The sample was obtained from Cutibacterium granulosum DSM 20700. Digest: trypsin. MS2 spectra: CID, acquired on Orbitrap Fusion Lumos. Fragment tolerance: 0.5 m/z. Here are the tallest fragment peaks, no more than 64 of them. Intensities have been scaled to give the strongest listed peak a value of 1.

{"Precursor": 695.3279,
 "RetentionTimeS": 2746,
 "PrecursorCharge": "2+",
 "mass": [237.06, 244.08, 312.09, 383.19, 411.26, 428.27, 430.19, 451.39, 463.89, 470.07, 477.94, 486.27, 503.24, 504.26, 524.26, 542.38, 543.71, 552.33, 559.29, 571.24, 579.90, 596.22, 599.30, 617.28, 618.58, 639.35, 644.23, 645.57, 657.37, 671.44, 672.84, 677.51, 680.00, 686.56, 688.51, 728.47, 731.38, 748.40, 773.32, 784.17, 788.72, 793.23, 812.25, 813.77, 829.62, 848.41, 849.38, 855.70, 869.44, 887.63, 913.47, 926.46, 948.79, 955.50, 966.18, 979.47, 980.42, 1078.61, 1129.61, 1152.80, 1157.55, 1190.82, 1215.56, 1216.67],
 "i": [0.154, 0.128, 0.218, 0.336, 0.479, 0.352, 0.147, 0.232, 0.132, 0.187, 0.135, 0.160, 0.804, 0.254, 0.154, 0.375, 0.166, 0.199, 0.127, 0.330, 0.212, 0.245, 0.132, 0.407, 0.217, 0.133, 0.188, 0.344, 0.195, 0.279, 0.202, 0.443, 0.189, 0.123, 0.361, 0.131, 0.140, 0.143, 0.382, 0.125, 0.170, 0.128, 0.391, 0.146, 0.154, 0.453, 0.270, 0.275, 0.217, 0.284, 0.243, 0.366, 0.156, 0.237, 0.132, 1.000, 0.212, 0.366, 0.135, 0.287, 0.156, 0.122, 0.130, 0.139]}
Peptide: PTLVMC(+57.02)ANPAC(+57.02)R
Match confidence: high
Modified residues: carbamidomethylation on C6 and carbamidomethylation on C11
Formula: C56H96N18O17S3
Calculated mass: 1388.6363 Da
Error: +3.6 ppm
Explained intensity: 45%
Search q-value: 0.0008
From protein: Large ribosomal subunit protein bL32 (rpmF, U1F7Q2)
Measured neutral mass: 1388.641 Da
Peak annotations: y4 (503.24), y5 (617.28), y6 (688.51), y7 (848.41), y8 (979.47), y9 (1078.61), b3 (312.09), b4 (411.26), b5 (542.38), b7 (773.32), b8 (887.63), b11 (1215.56), y4-17 (486.27), y5-18 (599.30), y6-17 (671.44), b5-18 (524.26), b8-18 (869.44), p-18^2+ (686.56), y4 isotope (504.26), y7 isotope (849.38), y8 isotope (980.42)